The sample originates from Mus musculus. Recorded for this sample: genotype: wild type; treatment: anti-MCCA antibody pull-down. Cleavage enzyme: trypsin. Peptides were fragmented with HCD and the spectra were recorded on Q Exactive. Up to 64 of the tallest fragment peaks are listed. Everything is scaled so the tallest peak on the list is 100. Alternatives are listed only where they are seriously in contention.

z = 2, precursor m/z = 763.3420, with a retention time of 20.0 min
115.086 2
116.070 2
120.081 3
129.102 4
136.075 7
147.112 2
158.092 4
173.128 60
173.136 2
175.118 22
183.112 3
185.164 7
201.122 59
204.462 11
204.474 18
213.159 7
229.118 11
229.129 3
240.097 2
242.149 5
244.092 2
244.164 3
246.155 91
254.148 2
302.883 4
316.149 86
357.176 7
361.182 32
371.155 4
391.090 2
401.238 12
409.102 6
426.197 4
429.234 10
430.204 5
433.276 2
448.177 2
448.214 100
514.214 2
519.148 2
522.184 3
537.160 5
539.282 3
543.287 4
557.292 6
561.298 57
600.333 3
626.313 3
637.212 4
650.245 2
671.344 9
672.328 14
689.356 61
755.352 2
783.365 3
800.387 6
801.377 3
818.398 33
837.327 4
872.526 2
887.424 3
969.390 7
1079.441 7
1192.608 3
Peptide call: SLDIQC[Trioxidation]EQLSDAR
How sure: 0.90
Modifications: trioxidation on C6 | Chemical formula: C59H100N18O27S | Monoisotopic mass: 1524.6726 Da | Mass error: -2.1 ppm | Cleavages seen: 11 of 12 | Protein: Ribonuclease inhibitor (Rnh1, Q91VI7) | Location: 2-14 | Organism: Mus musculus
Fragment matches:
- y1 +R, 175.118
- y2 +A, 246.155
- y3 +D, 361.182
- y4 +S, 448.214
- y5 +L, 561.298
- y6 +Q, 689.356
- y7 +E, 818.398
- y8 +C[Trioxidation], 969.390
- b2 +SL, 201.122
- b3 +D, 316.149
- b4 +I, 429.234
- b5 +Q, 557.292
- b7 +C[Trioxidation]E, 837.327
- y1-NH3, 158.092
- y2-NH3, 229.129
- y4-H2O, 430.204
- y5-H2O, 543.287
- y6-H2O, 671.344
- y6-NH3, 672.328
- y7-H2O, 800.387
- y7-NH3, 801.377
- y9-H2O, 1079.441
- b2-H2O, 183.112
- b5-H2O, 539.282
- a2, 173.128
- a4, 401.238
- internal-LD, 229.118
- internal-IQ, 242.149
- internal-DIQ, 357.176
- internal-QC[Trioxidation]E-H2O, 391.090
- internal-QC[Trioxidation]E, 409.102
- internal-IQC[Trioxidation]E, 522.184
- internal-QC[Trioxidation]EQ, 537.160